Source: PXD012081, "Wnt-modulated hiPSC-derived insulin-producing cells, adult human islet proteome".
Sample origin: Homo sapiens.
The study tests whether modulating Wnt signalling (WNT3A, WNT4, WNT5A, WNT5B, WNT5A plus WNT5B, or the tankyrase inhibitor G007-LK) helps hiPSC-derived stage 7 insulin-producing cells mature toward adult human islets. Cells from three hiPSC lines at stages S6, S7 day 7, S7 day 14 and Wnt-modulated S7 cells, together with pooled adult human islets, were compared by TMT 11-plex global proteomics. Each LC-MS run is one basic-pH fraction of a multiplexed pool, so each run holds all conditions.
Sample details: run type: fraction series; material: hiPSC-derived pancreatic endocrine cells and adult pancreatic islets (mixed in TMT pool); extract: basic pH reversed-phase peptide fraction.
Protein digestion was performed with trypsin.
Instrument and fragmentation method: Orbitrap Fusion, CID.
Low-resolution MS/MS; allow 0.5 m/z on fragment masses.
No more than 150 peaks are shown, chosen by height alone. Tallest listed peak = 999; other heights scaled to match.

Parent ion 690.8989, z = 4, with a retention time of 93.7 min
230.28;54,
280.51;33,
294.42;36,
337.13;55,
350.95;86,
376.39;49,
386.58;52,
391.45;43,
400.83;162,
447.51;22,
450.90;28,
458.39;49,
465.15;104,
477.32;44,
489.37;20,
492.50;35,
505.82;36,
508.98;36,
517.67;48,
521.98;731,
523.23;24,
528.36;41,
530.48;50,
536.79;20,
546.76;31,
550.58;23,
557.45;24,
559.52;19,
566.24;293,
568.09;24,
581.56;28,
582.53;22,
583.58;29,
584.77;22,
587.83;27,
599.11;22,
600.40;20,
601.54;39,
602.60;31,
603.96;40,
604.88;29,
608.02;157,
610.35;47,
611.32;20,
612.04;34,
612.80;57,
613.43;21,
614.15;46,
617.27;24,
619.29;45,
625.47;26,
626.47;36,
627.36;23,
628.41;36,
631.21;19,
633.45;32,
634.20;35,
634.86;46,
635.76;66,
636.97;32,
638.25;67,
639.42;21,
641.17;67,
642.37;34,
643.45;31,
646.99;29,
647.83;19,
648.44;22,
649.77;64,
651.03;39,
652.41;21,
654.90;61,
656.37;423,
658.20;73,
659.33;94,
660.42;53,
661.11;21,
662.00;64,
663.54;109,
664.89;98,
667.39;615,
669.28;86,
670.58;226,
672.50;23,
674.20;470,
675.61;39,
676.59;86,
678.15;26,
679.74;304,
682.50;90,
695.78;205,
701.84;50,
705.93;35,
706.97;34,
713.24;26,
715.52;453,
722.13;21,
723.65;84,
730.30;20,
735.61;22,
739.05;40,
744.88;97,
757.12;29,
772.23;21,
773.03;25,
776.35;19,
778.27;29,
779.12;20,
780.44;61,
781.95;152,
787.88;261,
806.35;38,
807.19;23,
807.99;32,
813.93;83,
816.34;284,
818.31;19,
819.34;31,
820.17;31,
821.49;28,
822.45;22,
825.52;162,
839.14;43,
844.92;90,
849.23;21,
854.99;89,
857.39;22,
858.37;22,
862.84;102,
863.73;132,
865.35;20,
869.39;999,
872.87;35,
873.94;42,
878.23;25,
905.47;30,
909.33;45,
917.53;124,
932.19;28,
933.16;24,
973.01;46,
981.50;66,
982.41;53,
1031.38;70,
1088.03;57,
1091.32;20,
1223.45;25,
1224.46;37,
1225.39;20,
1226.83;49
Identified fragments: y5 at 659.33, b2 2+ at 350.95, b4 2+ at 465.15, b9 2+ at 723.65, b16 3+ at 825.52, b17 3+ at 862.84, b2-H2O at 682.50, b6 2+ or y7 2+ at 566.24, y12 2+ or b11 2+ at 816.34, y5 isotope at 660.42
Peptide call: (+229.16)-K(+229.16)LVESDSDINANK(+229.16)EELLR [0.99]
Mods: a TMT 6/10/11-plex tag on the N-terminus, a TMT 6/10/11-plex tag on K1 and a TMT 6/10/11-plex tag on K13; Elemental formula: C111[13C]12H209N28[15N]3O39; Theoretical neutral mass: 2759.5638 Da; Error: +1.0 ppm; Explained intensity: 12%; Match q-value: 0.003; Source protein: Neuron navigator 1 (NAV1, Q8NEY1); Location: 1697-1714; Species: Homo sapiens; Order not fixed by the main ion series: K1-L2, V3-E4, S5-I9, N10-K13, E14-L16